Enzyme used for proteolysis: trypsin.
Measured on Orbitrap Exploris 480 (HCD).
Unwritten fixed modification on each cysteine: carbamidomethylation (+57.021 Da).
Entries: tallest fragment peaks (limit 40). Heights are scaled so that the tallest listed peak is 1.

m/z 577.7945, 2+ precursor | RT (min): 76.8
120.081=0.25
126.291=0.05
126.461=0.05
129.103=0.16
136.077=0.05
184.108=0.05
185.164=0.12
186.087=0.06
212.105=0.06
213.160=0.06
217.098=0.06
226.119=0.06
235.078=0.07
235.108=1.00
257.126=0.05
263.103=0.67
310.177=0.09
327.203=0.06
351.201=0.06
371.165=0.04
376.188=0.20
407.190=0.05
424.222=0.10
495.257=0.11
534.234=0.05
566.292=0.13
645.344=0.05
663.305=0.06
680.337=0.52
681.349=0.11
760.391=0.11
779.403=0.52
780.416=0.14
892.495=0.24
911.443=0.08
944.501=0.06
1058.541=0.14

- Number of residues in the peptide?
  Residue count: 10.

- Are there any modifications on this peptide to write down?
  No reportable modification.

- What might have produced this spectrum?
  DFLVNAANYK (near certain)

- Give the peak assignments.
  immonium F: 120.081
y1-H2O: 129.103
immonium Y: 136.077
LV-CO internal: 185.164
NA internal: 186.087
LV internal: 213.160
a2: 235.108
NAA internal: 257.126
b2: 263.103
y2: 310.177
LVN internal: 327.203
NAAN internal: 371.165
b3: 376.188
y3-NH3: 407.190
y3: 424.222
y4: 495.257
y5: 566.292
y6-NH3: 663.305
y6: 680.337
y7: 779.403
y8: 892.495

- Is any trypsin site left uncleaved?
  The peptide contains none.

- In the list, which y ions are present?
  y2, y3, y4, y5, y6, y7 and y8.

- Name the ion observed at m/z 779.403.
  Assignment for m/z 779.403: y7, i.e. the last 7 residues (VNAANYK), charge 1+.